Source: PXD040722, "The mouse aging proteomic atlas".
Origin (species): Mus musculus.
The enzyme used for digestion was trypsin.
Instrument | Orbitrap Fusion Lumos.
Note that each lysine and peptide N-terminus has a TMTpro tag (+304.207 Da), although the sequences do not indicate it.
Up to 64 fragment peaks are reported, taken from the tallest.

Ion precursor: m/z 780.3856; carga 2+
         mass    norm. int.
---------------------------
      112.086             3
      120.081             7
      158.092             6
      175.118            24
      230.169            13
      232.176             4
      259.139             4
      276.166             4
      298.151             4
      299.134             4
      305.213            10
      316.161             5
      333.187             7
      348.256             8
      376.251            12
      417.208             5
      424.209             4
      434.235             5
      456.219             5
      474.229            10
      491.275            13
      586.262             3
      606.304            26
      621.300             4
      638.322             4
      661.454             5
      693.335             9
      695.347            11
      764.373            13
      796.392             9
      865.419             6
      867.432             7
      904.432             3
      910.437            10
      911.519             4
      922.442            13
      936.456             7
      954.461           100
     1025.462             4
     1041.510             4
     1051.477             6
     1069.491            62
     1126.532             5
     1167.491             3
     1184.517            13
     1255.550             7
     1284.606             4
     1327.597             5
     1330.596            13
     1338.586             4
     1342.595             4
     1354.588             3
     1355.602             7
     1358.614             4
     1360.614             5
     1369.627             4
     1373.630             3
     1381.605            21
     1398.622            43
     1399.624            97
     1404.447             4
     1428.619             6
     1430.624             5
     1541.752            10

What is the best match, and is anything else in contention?
ADN[Deamidated]SATGFGTGTR
Chance of being right: 0.99
Other possibilities: none

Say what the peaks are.
175.118,y(1)
276.166,y(2)
333.187,y(3)
434.235,y(4)
638.322,y(6)
695.347,y(7)
796.392,y(8)
867.432,y(9)
954.461,y(10)
1184.517,y(12)
376.251,b(1)
491.275,b(2)
606.304,b(3)
693.335,b(4)
764.373,b(5)
865.419,b(6)
922.442,b(7)
1126.532,b(9)
1284.606,b(11)
158.092,y(1)-NH3
259.139,y(2)-NH3
316.161,y(3)-NH3
417.208,y(4)-NH3
474.229,y(5)-NH3
621.300,y(6)-NH3
936.456,y(10)-H2O
1051.477,y(11)-H2O
1167.491,y(12)-NH3
904.432,b(7)-H2O
348.256,a(1)
112.086,immonium R-NH3
120.081,immonium F
305.213,cleaved tag

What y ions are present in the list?
y1, y2, y3, y4, y6, y7, y8, y9, y10 and y12.

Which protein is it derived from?
Aminopeptidase N (Anpep, P97449), residues 922 to 934.

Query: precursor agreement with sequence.
Expected m/z 780.3847; deviation +1.2 ppm.

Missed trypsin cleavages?
It has none.